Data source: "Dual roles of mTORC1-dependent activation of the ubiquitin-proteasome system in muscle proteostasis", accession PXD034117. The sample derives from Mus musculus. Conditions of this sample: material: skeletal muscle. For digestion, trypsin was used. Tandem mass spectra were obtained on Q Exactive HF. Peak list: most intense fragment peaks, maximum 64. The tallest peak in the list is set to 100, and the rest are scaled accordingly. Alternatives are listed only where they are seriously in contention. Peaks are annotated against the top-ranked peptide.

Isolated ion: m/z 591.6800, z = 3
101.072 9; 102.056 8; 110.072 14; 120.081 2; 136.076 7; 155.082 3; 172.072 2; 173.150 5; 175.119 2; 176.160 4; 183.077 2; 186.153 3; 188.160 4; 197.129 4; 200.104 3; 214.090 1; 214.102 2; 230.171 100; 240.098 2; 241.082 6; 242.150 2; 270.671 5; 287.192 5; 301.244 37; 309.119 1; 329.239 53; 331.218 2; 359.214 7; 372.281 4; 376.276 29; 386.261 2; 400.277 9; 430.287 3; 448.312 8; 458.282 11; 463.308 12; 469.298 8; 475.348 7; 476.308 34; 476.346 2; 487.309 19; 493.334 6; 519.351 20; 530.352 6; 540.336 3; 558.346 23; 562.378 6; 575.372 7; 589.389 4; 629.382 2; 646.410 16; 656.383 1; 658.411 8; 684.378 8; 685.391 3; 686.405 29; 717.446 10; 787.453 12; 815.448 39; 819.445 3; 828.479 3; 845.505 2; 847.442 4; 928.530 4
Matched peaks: 376.28: y1+ +K(tmt) | 475.35: y2+ +V | 589.39: y3+ +N | 646.41: y4+ +G | 717.45: y5+ +A | 845.51: y6+ +Q | 287.19: b1+ +(tmt)-G | 400.28: b2+ +I | 487.31: b3+ +S | 558.35: b4+ +A | 686.41: b5+ +Q | 815.45: b6+ +E | 928.53: b7+ +I | 629.38: y4-NH3+ | 828.48: y6-NH3+ | 469.30: b3-H2O+ | 540.34: b4-H2O+ | 372.28: a2+ | 530.35: a4+ | 658.41: a5+ | 787.45: a6+ | 101.07: immonium Q | 102.06: immonium E | 230.17: intact tag
Potential peptides:
- (tmt)-GISAQEIQAGNVK(tmt) 0.90
Calculated mass: 1772.0198 Da
Source protein: Xin actin-binding repeat-containing protein 2 (Xirp2, Q4U4S6)
Position in protein: 813-825
Species: Mus musculus
Neutral mass: 1772.018 Da
Residues whose order the peaks leave open: none